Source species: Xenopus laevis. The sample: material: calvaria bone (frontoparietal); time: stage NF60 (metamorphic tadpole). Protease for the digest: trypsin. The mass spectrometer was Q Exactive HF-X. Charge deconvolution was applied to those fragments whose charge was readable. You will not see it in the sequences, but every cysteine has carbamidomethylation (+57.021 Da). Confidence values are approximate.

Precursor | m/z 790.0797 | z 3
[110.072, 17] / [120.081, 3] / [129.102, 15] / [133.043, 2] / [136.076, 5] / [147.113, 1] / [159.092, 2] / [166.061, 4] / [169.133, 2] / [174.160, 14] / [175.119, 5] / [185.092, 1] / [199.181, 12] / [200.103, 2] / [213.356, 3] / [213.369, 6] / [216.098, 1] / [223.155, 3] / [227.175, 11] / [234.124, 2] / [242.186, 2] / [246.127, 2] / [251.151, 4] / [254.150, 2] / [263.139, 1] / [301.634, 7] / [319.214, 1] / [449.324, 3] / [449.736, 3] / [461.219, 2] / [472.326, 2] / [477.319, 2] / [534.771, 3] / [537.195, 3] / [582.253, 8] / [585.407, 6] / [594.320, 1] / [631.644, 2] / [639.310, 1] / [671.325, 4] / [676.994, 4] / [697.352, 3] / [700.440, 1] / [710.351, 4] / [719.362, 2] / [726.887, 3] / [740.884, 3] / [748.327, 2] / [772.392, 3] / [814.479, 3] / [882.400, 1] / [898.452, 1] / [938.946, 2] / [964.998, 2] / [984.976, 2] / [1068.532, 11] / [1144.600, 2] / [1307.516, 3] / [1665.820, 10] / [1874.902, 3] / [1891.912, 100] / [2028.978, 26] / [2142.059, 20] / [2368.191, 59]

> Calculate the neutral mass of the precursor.
2367.217 Da, found by subtracting 1.00728 from the m/z and multiplying the difference by 3.

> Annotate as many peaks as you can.
110.072 immonium H | 136.076 immonium Y | 175.119 y(1) | 199.181 a(2) | 216.098 TN internal | 223.155 IH-CO internal | 227.175 b(2) | 251.151 IH internal | 449.324 a(4) | 472.326 y(4) | 477.319 b(4) | 585.407 y(5) | 676.994 y(17) 3+ | 700.440 y(6) | 748.327 PEYRSD internal | 814.479 y(7) | 1144.600 y(10) | 1665.820 y(14) | 1874.902 y(16)-NH3 | 1891.912 y(16) | 2028.978 y(17) | 2142.059 y(18)

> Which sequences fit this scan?
IIIHPEYRSDTNDNDIALLR, probability 0.99